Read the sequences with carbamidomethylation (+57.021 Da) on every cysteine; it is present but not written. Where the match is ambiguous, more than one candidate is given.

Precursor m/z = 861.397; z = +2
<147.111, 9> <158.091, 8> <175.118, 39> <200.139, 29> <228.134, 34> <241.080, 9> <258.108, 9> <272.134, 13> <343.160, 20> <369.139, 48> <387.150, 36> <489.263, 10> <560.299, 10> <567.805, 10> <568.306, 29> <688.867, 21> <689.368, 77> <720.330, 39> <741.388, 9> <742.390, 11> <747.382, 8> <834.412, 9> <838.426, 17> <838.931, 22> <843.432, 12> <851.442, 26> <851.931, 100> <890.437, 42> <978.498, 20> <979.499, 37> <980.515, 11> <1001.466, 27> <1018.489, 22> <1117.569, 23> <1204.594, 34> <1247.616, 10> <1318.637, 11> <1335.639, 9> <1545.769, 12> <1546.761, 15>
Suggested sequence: EEQMSVQGICADQVK
Est. probability: 99%
PTMs: only the fixed ones; Backbone bonds with an ion: 9 of 14; From protein: Ectopic P granules protein 5 homolog (EPG5, Q9HCE0); Precursor neutral mass: 1720.779 Da; Residues whose order the peaks leave open: E1-Q3, G8-I9, D12-V14
Peak assignments:
* 147.11 = y1
* 241.08 = b2-H2O
* 343.16 = internal DQV
* 369.14 = b3-H2O
* 387.15 = b3
* 489.26 = y4
* 560.30 = y5
* 720.33 = y6
* 890.44 = y8
* 1001.47 = y9-NH3
* 1018.49 = y9
* 1117.57 = y10
* 1204.59 = y11
* 1335.64 = y12

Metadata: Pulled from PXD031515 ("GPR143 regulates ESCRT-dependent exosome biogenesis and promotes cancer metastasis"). The biological material was derived from Homo sapiens. Analysis was carried out on Q Exactive.